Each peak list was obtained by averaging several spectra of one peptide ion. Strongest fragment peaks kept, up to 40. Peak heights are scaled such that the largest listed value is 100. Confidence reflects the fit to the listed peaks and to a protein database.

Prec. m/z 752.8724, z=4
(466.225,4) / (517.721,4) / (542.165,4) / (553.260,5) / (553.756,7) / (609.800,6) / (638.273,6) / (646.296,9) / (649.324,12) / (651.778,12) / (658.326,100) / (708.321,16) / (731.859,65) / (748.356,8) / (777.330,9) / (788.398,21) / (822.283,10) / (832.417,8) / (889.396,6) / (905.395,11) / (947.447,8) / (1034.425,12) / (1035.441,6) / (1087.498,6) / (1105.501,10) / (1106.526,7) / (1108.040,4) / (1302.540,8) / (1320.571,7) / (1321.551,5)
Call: LVLC[+57.0215]C[+57.0215]MQEQGTLLFPLGTN[+0.9840]GHYVSAAK
Match probability: 90%
Molecular formula: C132H210N34O40S3
Calculated mass: 3007.4606 Da
Protein: Methionine S-methyltransferase (MMT1, Q8W519)
Species: Zea mays
Residues whose order the peaks leave open: L1-C5, Q9-T11, G17-T18, G20-K27
Assigned peaks: y8 at 832.417 | y9 at 947.447 | y11 at 1105.501 | y11^2 at 553.260 | y12^2 at 609.800 | y13^2 at 658.326 | y14^2 at 731.859 | y15^2 at 788.398 | b5 at 646.296 | b6 at 777.330 | b7 at 905.395 | b8 at 1034.425 | b11 at 1320.571 | y11-H2O at 1087.498 | y13-H2O^2 at 649.324 | y21-NH3^2 at 1108.040 | b11-H2O at 1302.540 | precursor-H2O^4 at 748.356 | b8+i at 1035.441

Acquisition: Species: Zea mays. Fragmentation = CID.